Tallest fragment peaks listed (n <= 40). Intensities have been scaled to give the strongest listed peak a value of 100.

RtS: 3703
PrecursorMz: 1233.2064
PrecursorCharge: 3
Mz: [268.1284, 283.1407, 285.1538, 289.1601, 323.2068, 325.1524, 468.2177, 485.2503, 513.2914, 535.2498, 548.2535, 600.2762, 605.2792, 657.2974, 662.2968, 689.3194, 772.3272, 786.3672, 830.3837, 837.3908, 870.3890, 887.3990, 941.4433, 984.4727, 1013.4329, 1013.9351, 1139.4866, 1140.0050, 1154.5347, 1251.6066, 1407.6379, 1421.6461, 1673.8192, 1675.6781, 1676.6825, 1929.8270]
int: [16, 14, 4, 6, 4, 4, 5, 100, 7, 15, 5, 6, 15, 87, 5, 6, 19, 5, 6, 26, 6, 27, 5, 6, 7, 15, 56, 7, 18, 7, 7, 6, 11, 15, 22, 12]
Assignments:
- y3, 485.2503
- y4, 600.2762
- y5, 657.2974
- y6, 772.3272
- y9, 1139.4866
- y15, 1675.6781
- y19^2+, 1013.4329
- b3, 283.1407
- b6, 605.2792
- b7, 662.2968
- b9, 830.3837
- b10, 887.3990
- b11, 984.4727
- b13, 1154.5347
- b14, 1251.6066
- b16, 1421.6461
- y3-NH3, 468.2177
- b10-NH3, 870.3890
- int GPP[Oxidation], 268.1284
- int GPP[Oxidation]G, 325.1524
- int PP[Oxidation]GPP[Oxidation]G, 535.2498
- int PQGHQ, 548.2535
- y19^2+ 13C, 1013.9351
- y15 13C, 1676.6825
Proposed peptides:
- GPQGHQGPAGPP[Oxidation]GPP[Oxidation]GPPGPPGVSGGGYDFGYDGDFYR: 0.30
- GPQGHQGPAGPP[Oxidation]GPPGPP[Oxidation]GPPGVSGGGYDFGYDGDFYR: 0.05
Same sequence; the site is what is uncertain.
Measured neutral mass: 3696.597 Da

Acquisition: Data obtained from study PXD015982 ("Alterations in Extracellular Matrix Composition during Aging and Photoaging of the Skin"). Sample from Homo sapiens. Cryo-milled skin was extracted step-wise into a cellular fraction (NaCl/CHAPS), a soluble ECM fraction (chaotrope) and an insoluble ECM fraction (CNBr digest). Each fraction was digested by FASP with trypsin and analysed by nanoLC C18 120-min gradient on an LTQ Orbitrap Velos with top-20 CID. Recorded for this sample: material: skin, hip; extract: insoluble ECM fraction (CNBr digest). Peptides were produced with trypsin as the protease. Recorded on LTQ Orbitrap Velos.